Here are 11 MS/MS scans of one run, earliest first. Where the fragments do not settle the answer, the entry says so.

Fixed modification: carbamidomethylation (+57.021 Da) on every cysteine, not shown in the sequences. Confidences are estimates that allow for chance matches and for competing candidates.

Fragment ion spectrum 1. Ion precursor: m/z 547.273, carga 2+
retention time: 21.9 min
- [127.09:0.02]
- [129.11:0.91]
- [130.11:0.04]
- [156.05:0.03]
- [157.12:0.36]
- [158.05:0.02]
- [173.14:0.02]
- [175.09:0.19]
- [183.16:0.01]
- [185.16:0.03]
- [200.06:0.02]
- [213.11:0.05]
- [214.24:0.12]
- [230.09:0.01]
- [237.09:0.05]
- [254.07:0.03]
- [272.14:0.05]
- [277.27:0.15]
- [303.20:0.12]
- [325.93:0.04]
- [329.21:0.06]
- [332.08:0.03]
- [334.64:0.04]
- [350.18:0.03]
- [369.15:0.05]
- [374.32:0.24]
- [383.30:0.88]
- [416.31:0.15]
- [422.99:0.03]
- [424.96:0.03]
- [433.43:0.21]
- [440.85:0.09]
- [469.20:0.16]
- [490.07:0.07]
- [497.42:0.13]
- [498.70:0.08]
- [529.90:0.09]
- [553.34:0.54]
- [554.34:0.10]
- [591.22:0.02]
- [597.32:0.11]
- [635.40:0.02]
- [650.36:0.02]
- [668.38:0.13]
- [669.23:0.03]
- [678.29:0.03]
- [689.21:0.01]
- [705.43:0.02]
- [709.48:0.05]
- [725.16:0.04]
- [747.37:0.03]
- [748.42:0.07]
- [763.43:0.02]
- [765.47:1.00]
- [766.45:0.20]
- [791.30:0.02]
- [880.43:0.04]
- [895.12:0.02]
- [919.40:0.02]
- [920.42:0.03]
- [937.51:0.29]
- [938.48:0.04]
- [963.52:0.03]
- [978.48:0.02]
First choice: GVGDPDHLQR
Probability: 0.99
Chemical formula: C45H72N16O16; Monoisotopic mass: 1092.5312 Da; Precursor neutral mass: 1092.531 Da
Matched peaks:
m/z 129.11: a2+
m/z 157.12: b2+
m/z 175.09: y1+
m/z 214.24: b3+
m/z 303.20: y2+
m/z 329.21: b4+
m/z 374.32: y6-H2O++
m/z 383.30: y6++
m/z 416.31: y3+
m/z 440.85: y7++
m/z 469.20: y8++
m/z 553.34: y4+
m/z 554.34: y4+ iso1
m/z 668.38: y5+
m/z 669.23: y5+ iso1
m/z 678.29: b7+
m/z 747.37: y6-H2O+
m/z 748.42: y6-NH3+
m/z 763.43: a8+
m/z 765.47: y6+
m/z 766.45: y6+ iso1
m/z 791.30: b8+
m/z 880.43: y7+
m/z 920.42: y8-NH3+
m/z 937.51: y8+
m/z 938.48: y8+ iso1

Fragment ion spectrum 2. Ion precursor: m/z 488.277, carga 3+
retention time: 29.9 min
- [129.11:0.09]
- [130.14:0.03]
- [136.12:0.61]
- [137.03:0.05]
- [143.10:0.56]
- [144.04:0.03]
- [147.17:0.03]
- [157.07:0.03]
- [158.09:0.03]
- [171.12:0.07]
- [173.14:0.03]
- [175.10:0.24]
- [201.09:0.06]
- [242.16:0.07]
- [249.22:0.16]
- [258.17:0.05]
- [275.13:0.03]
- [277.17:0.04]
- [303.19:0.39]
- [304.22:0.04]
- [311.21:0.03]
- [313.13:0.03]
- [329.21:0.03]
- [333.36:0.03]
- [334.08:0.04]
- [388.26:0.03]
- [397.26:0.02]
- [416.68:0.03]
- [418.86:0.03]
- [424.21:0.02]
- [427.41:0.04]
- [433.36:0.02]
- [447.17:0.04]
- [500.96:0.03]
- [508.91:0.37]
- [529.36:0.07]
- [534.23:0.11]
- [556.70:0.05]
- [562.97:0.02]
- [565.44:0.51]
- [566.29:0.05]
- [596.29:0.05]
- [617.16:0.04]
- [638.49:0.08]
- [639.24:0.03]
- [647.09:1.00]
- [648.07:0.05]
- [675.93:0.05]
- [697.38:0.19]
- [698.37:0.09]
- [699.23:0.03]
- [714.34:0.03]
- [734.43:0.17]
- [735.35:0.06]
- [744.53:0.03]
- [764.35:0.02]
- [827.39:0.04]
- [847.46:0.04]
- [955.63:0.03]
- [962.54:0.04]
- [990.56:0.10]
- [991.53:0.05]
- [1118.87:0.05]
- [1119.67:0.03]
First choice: GLYLYRPAPEKR
Probability: 0.99
Chemical formula: C68H107N19O17; Monoisotopic mass: 1461.8092 Da; Precursor neutral mass: 1461.809 Da
Matched peaks:
m/z 136.12: immonium Y
m/z 143.10: a2+
m/z 157.07: y1-H2O+
m/z 171.12: b2+
m/z 175.10: y1+
m/z 303.19: y2+
m/z 334.08: b3+
m/z 427.41: y7++
m/z 447.17: b4+
m/z 508.91: y8++
m/z 529.36: y4+
m/z 565.44: y9++
m/z 647.09: y10++
m/z 697.38: y6+
m/z 698.37: y6+ iso1

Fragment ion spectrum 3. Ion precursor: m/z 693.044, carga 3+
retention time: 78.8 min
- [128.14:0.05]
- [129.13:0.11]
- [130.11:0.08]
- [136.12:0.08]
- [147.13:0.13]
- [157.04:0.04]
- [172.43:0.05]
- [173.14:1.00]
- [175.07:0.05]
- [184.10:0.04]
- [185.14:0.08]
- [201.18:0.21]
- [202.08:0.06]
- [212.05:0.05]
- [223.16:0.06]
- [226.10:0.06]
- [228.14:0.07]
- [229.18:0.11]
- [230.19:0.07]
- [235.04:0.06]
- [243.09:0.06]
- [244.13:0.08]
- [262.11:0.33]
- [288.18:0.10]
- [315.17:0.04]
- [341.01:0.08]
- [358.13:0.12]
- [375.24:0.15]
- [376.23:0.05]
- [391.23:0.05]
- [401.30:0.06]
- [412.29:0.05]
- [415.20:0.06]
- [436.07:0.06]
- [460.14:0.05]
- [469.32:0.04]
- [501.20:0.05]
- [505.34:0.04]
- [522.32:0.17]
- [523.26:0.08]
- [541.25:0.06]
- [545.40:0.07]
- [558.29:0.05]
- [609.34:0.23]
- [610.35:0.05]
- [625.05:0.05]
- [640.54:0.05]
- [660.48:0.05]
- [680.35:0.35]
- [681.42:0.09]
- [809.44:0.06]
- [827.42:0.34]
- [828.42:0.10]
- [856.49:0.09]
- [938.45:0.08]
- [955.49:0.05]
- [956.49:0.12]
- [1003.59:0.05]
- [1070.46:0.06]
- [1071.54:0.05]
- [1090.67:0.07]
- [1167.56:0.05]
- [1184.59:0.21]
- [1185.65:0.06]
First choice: GTPPDILVGHSFGGAAVLAAAR
Probability: 0.60
Precursor neutral mass: 2076.110 Da
Matched peaks:
m/z 175.07: y1+
m/z 229.18: y2-NH3+
m/z 501.20: y5+
m/z 856.49: y10+
m/z 1003.59: y11+
m/z 1090.67: y12+

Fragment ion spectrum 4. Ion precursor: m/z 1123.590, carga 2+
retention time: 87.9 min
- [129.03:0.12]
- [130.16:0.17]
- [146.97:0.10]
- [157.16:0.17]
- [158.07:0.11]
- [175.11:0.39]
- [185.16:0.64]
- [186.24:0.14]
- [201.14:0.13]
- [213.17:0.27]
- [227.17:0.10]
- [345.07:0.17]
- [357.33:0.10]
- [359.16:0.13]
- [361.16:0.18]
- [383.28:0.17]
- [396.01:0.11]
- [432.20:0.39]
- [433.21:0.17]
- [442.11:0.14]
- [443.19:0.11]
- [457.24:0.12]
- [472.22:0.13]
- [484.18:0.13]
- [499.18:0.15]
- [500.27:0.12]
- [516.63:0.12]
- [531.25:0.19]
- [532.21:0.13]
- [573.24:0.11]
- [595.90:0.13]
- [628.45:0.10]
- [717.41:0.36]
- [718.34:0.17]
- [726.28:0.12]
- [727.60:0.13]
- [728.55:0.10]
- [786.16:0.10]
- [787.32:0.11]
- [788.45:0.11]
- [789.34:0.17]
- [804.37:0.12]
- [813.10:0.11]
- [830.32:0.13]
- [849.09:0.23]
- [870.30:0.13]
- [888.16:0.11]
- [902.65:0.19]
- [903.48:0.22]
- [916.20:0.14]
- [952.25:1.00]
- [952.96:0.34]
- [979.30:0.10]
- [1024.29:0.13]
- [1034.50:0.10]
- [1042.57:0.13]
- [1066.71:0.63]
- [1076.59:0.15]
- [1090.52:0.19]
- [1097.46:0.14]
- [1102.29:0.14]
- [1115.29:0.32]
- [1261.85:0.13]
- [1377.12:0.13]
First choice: DLDLLRPIYAPTAAYGHFGR
Probability: 0.90
Chemical formula: C104H156N28O28; Monoisotopic mass: 2245.1644 Da; Precursor neutral mass: 2245.165 Da
Matched peaks:
m/z 157.16: y1-H2O+
m/z 175.11: y1+
m/z 201.14: a2+
m/z 361.16: y3-H2O+
m/z 457.24: b4+
m/z 499.18: y4-NH3+
m/z 573.24: y5+
m/z 726.28: b6+
m/z 789.34: y7-H2O+
m/z 952.25: y17++
m/z 979.30: y9+
m/z 1076.59: y10+

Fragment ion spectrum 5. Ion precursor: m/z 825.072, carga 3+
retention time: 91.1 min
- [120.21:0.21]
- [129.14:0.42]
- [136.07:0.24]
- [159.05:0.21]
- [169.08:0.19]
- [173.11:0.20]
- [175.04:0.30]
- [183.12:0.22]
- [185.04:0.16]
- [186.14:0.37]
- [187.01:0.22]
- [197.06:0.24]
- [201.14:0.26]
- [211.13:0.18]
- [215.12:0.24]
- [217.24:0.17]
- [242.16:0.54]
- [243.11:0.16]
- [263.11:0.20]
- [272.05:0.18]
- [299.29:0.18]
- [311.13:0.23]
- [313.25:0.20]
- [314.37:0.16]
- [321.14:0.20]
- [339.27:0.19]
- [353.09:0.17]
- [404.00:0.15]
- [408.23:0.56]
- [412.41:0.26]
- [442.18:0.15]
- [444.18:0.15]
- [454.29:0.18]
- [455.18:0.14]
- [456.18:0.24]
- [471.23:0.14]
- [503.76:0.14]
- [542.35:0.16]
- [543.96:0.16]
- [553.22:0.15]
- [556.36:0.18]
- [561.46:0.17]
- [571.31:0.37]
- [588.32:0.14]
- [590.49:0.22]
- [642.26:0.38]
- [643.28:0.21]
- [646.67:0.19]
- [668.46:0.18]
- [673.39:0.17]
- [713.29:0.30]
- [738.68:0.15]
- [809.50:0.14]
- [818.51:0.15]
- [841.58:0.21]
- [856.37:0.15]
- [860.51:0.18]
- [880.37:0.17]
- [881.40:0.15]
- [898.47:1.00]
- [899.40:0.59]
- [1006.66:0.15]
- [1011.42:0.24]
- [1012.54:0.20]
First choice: GAIVNMTSVAAFDGQIGQAAYSSSK
Probability: 0.90
Chemical formula: C106H169N29O37S; Monoisotopic mass: 2472.1955 Da; Precursor neutral mass: 2472.194 Da
Matched peaks:
m/z 120.21: immonium F
m/z 129.14: b2+ or y1-H2O+
m/z 136.07: immonium Y
m/z 242.16: b3+
m/z 321.14: y3+
m/z 408.23: y4+
m/z 571.31: y5+
m/z 642.26: y6+
m/z 643.28: y6+ iso1
m/z 713.29: y7+
m/z 841.58: y8+ or y17-H2O++
m/z 856.37: b9-NH3+
m/z 898.47: y9+
m/z 899.40: y9+ iso1
m/z 1011.42: y10+
m/z 1012.54: y10+ iso1

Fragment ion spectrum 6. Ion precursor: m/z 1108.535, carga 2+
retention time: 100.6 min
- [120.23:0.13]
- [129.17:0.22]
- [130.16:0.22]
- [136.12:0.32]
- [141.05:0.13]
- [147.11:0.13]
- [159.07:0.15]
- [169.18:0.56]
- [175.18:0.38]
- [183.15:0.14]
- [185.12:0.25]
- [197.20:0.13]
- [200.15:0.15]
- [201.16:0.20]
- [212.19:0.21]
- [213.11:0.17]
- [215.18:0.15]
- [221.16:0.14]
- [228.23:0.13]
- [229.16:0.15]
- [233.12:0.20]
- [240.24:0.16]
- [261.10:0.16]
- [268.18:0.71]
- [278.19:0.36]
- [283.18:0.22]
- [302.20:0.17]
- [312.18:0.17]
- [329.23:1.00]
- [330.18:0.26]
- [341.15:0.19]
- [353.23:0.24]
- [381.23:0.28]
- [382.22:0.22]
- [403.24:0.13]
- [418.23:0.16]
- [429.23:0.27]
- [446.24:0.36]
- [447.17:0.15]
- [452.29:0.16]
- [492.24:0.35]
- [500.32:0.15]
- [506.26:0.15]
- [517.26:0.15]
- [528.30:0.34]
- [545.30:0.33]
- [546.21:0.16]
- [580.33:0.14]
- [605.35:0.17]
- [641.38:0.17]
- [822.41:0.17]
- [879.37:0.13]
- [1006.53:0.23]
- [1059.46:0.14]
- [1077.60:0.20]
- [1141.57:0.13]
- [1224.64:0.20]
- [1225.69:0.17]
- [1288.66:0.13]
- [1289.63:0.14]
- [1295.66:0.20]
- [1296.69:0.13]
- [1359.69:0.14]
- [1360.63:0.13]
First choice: YNPAVIAQAFATM(ox)GCLYPGR
Probability: 0.99
Chemical formula: C99H150N26O28S2; Monoisotopic mass: 2215.0554 Da; Precursor neutral mass: 2215.055 Da
Matched peaks:
m/z 120.23: immonium F
m/z 175.18: y1+
m/z 215.18: y2-NH3+
m/z 261.10: b2-NH3+
m/z 278.19: b2+
m/z 312.18: y3-NH3+
m/z 329.23: y3+
m/z 418.23: a4+
m/z 429.23: b4-NH3+
m/z 446.24: b4+
m/z 492.24: y4+
m/z 517.26: a5+
m/z 528.30: b5-NH3+
m/z 545.30: b5+
m/z 605.35: y5+
m/z 641.38: b6-NH3+
m/z 822.41: y7+
m/z 1141.57: y10+
m/z 1288.66: y11+
m/z 1359.69: y12+
m/z 1360.63: y12+ iso1

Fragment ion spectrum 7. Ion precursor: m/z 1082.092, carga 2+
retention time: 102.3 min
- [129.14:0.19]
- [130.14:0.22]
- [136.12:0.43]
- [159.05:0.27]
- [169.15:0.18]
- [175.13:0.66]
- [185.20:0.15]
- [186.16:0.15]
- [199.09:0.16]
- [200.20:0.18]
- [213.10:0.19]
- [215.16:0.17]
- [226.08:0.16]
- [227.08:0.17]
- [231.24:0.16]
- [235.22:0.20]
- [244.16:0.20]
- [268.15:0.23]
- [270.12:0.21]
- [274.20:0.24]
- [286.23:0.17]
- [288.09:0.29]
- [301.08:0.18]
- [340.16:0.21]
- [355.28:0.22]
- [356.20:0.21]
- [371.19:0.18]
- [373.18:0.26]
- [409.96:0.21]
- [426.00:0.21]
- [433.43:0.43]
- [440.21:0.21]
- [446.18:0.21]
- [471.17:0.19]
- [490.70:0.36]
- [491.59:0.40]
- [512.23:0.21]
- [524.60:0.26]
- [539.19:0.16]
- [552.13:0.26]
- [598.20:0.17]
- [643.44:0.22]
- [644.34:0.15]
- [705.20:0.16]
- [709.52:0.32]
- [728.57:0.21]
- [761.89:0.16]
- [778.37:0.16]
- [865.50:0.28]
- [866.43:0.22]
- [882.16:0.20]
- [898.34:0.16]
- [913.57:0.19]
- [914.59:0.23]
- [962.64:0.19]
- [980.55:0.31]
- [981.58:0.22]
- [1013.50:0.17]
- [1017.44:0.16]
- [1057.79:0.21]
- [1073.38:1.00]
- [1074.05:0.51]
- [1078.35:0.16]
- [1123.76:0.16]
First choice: ESAIELLGALADDRPAPGLVR
Probability: 0.90
Chemical formula: C94H159N27O31; Monoisotopic mass: 2162.1695 Da; Precursor neutral mass: 2162.169 Da
Matched peaks:
m/z 175.13: y1+
m/z 199.09: b2-H2O+
m/z 270.12: b3-H2O+
m/z 274.20: y2+
m/z 288.09: b3+
m/z 373.18: a4+
m/z 512.23: b5-H2O+
m/z 643.44: b6+
m/z 709.52: y7+
m/z 865.50: y8+
m/z 882.16: y17++
m/z 980.55: y9+
m/z 981.58: y9+ iso1
m/z 1073.38: parent-H2O++
m/z 1074.05: parent-NH3++

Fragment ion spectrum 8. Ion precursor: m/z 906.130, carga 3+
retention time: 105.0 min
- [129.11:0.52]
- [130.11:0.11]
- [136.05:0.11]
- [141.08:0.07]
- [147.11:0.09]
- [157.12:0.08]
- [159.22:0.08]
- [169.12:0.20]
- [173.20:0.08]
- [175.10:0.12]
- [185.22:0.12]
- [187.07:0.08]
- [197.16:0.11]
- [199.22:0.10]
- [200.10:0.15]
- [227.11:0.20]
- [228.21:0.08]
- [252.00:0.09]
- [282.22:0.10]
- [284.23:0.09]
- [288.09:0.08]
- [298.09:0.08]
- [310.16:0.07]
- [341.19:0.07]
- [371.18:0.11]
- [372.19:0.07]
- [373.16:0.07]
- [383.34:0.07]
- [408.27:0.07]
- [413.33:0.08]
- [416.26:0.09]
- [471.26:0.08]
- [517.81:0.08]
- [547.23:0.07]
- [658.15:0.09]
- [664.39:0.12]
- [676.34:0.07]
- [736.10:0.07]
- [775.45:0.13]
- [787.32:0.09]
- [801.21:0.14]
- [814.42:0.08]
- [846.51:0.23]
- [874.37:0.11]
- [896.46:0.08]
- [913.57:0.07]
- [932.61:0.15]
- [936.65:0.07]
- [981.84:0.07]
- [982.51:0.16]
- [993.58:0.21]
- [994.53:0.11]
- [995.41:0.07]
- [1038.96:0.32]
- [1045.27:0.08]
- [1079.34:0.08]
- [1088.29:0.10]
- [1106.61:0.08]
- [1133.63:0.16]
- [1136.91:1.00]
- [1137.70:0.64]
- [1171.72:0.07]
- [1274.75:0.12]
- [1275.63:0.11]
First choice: ETADLLQHTSFAQPALFAVEMGLAR
Probability: 0.90
Chemical formula: C121H190N32O37S; Monoisotopic mass: 2715.3690 Da; Precursor neutral mass: 2715.368 Da
Matched peaks:
m/z 157.12: y1-H2O+
m/z 175.10: y1+
m/z 284.23: b3-H2O+
m/z 341.19: y3-H2O+
m/z 416.26: y4+
m/z 547.23: y5+
m/z 658.15: b12++
m/z 676.34: y6+
m/z 775.45: y7+
m/z 846.51: y8+
m/z 993.58: y9+
m/z 994.53: y9+ iso1
m/z 1106.61: y10+
m/z 1274.75: y12+
m/z 1275.63: y12+ iso1

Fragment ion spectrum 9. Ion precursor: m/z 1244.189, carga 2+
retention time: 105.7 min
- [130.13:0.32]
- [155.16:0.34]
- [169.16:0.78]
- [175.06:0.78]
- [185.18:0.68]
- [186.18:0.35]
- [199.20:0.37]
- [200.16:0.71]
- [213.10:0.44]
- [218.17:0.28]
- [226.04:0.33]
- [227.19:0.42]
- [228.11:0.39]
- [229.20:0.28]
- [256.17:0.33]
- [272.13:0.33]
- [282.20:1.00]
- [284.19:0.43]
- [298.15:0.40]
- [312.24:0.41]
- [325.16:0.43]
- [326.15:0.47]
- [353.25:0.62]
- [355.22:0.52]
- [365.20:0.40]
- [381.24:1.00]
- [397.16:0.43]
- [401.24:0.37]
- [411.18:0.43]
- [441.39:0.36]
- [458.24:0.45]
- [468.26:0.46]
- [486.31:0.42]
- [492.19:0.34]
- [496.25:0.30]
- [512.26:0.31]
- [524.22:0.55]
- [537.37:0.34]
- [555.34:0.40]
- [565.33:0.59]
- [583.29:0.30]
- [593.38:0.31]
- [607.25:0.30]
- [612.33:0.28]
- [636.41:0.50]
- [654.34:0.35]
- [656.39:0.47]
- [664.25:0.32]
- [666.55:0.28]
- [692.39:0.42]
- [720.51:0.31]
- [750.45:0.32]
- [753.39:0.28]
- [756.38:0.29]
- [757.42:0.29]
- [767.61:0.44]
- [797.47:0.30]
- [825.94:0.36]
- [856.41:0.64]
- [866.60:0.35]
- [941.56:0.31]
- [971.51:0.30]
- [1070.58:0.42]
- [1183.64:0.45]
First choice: IAATEPALVPELVLVDVTPSAPER
Probability: 0.99
Chemical formula: C112H187N27O36; Monoisotopic mass: 2486.3632 Da; Precursor neutral mass: 2486.363 Da
Matched peaks:
m/z 175.06: y1+
m/z 185.18: b2+
m/z 256.17: b3+
m/z 401.24: y3+
m/z 468.26: b5-H2O+
m/z 486.31: b5+
m/z 565.33: b6-H2O+
m/z 583.29: b6+
m/z 636.41: b7-H2O+
m/z 654.34: b7+
m/z 656.39: y6+
m/z 757.42: y7+
m/z 767.61: b8+
m/z 856.41: y8+
m/z 866.60: b9+
m/z 971.51: y9+
m/z 1070.58: y10+
m/z 1183.64: y11+

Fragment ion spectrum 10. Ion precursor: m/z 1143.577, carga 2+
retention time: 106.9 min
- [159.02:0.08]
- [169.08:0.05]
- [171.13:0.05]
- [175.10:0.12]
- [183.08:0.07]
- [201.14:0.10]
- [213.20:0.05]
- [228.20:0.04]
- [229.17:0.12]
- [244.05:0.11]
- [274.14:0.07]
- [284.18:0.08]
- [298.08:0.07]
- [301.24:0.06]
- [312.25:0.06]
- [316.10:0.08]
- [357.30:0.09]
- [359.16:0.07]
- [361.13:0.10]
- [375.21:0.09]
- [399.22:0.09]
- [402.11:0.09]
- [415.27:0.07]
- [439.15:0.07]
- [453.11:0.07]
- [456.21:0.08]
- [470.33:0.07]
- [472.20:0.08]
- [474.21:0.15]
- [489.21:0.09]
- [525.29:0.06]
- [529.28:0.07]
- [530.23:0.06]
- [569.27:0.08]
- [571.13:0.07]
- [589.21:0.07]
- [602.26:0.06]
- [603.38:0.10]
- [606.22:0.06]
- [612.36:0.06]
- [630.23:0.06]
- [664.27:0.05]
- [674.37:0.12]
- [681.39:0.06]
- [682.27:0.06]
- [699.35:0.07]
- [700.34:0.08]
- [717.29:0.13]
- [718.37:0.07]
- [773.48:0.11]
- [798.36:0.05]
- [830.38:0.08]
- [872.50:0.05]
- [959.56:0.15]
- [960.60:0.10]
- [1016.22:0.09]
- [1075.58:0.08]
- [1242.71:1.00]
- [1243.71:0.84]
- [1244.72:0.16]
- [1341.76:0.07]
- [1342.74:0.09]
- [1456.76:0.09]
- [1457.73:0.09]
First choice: DLSTGDQIDVPADSVVAEVLSR
Probability: 0.99
Chemical formula: C96H160N26O38; Monoisotopic mass: 2285.1387 Da; Precursor neutral mass: 2285.139 Da
Matched peaks:
m/z 175.10: y1+
m/z 201.14: a2+
m/z 229.17: b2+
m/z 244.05: y2-H2O+
m/z 298.08: b3-H2O+
m/z 316.10: b3+
m/z 357.30: y3-H2O+
m/z 375.21: y3+
m/z 399.22: b4-H2O+
m/z 456.21: b5-H2O+
m/z 474.21: b5+ or y4+
m/z 571.13: b6-H2O+
m/z 589.21: b6+
m/z 603.38: y5+
m/z 674.37: y6+
m/z 699.35: b7-H2O+
m/z 700.34: b7-NH3+
m/z 717.29: b7+
m/z 718.37: b7+ iso1
m/z 773.48: y7+
m/z 830.38: b8+
m/z 872.50: y8+
m/z 959.56: y9+
m/z 960.60: y9+ iso1
m/z 1242.71: y12+
m/z 1243.71: y12+ iso1
m/z 1341.76: y13+
m/z 1456.76: y14+
m/z 1457.73: y14+ iso1

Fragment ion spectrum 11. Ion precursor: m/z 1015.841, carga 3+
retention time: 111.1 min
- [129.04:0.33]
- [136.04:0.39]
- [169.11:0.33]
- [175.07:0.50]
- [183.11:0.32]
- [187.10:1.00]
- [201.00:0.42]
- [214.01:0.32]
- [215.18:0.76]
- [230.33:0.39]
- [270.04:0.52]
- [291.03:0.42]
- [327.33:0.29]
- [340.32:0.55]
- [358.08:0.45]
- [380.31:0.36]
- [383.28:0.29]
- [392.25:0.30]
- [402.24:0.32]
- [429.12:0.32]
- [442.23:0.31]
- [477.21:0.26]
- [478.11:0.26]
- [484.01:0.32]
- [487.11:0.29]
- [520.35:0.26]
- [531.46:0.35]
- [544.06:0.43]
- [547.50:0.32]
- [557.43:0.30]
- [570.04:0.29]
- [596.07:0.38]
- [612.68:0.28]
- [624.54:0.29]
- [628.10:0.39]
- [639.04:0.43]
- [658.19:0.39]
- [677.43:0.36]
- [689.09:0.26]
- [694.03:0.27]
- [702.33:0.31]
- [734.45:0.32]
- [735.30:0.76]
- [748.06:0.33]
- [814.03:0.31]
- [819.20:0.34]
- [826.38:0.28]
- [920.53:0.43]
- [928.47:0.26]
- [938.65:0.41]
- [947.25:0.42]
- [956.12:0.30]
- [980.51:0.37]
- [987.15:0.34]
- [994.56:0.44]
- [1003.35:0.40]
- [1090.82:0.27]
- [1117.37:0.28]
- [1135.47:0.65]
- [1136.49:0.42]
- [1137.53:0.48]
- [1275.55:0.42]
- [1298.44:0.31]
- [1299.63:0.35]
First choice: DVVDPELGINVVDLGLVYGMNVEQGESGK
Probability: 0.90
Chemical formula: C132H213N33O47S; Monoisotopic mass: 3044.5012 Da; Precursor neutral mass: 3044.501 Da
Matched peaks:
m/z 129.04: y1-H2O+
m/z 136.04: immonium Y
m/z 187.10: a2+
m/z 215.18: b2+
m/z 291.03: y3+
m/z 429.12: b4+
m/z 477.21: y5+
m/z 734.45: y7+
m/z 938.65: b9+
m/z 947.25: y9+ or b18-H2O++
m/z 956.12: b18++
m/z 1117.37: y11-H2O+
m/z 1135.47: y11+
m/z 1136.49: y11+ iso1
m/z 1298.44: y12+

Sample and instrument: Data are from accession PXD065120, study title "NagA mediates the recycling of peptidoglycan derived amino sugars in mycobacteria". Biological source: Mycolicibacterium smegmatis. Sample details: material: whole cells; medium: Middlebrook 7H9; time: mid-exponential phase (OD600 0.8); genotype: nagA deletion mutant. Cleavage enzyme: trypsin. The instrument used was Orbitrap Fusion. Fragment tolerance: 0.5 m/z.